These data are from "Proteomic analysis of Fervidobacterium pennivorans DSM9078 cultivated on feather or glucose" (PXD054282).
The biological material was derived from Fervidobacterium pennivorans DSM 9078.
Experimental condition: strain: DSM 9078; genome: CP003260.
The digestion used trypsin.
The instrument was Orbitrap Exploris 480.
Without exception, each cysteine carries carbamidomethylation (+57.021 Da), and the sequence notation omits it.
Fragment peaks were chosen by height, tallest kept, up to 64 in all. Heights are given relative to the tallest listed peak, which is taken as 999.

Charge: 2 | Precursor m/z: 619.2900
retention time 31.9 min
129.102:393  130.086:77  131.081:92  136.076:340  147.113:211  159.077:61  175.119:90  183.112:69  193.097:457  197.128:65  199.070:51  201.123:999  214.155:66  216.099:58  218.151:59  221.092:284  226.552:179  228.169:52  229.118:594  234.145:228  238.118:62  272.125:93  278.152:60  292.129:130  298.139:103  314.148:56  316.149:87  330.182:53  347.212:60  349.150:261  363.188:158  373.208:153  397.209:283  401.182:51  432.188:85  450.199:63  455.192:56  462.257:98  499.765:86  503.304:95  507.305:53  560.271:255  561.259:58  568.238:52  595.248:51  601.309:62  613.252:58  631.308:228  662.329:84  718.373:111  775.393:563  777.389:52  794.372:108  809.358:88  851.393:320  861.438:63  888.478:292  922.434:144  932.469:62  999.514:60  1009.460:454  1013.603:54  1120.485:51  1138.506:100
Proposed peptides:
1. VESAGYAYYSK | 99%
Formula: C57H80N12O19 | Theoretical neutral mass: 1236.5663 Da | Error: -0.7 ppm | Intensity explained: 54% | Bond coverage: 10 of 10 | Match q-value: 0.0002 | Source protein: Rubrerythrin diiron-binding domain-containing protein (Ferpe_1144, H9UCK2) | Position in protein: 13-23 | Taxon: Fervidobacterium pennivorans | Residues the ladder does not order: none
Labelled peaks:
y1: 147.113
y2: 234.145
y3: 397.209
y4: 560.271
y5: 631.308
y6: 794.372
y7: 851.393
y8: 922.434
y9: 1009.460
y10: 1138.506
b2: 229.118
b3: 316.149
y1-H2O: 129.102
y1-NH3: 130.086
y10-H2O: 1120.485
b3-H2O: 298.139
a2: 201.123
int. SA-CO: 131.081
int. SA: 159.077
int. SAG: 216.099
int. AGY: 292.129
int. GYAY: 455.192
Y immonium: 136.076
Probable co-eluting peptide: GYQIGGAQVSEK, 2+, precursor 618.81. Ions: b2 221.092, b3 349.150, y3 363.188, y4 462.257, y7 718.373, y8 775.393, y9 888.478